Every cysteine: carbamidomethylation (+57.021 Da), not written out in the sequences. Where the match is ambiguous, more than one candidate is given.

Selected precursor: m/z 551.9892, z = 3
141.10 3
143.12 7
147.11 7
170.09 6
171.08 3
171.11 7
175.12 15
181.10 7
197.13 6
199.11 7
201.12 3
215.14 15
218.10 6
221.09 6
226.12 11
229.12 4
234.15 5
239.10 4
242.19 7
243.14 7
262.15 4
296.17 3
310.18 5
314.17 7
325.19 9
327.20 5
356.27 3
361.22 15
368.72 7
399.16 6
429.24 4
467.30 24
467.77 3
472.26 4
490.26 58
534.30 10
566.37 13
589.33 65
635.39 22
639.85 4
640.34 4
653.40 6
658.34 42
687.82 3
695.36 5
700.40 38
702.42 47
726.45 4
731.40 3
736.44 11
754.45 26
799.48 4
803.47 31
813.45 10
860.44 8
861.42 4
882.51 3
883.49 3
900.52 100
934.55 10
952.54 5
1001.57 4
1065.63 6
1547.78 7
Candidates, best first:
- K[Methyl]VPQVSTPTLVEVSR: 0.90
Formula: C73H128N20O23
Monoisotopic mass: 1652.9461 Da
Mass error: -0.2 ppm
Matched intensity: 72%
Backbone bonds with an ion: 12 of 14
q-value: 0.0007
Stretches of unproven order: K1-V2, P3-Q4
Fragment ions: 900.52 = y8, 589.33 = y5, 490.26 = y4, 702.42 = y6, 803.47 = y7, 754.45 = b7, 467.30 = b4, 635.39 = b6-H2O, 175.12 = y1, 361.22 = y3, 215.14 = TL internal, 566.37 = b5, 736.44 = b7-H2O, 226.12 = PQ internal, 934.55 = b9-H2O, 325.19 = VPQ internal, 181.10 = TP-H2O internal, 199.11 = TP internal, 368.72 = b7-H2O(2+), 242.19 = b2, 171.11 = TP-CO internal, 653.40 = b6, 197.13 = VP internal, 1065.63 = b10, 327.20 = b6(2+), 234.15 = b4(2+), 952.54 = b9, 472.26 = y4-H2O, 262.15 = y2, 1001.57 = y9, 229.12 = VE internal, 467.77 = b9-H2O(2+), 883.49 = y8-NH3, 201.12 = VE-CO internal, 882.51 = y8-H2O

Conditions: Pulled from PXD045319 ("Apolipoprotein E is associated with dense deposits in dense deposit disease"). Source organism: Homo sapiens. The sample: material: laser-microdissected glomeruli (FFPE kidney biopsy); clinical group: dense deposit disease. The protein sample was treated with trypsin for digestion.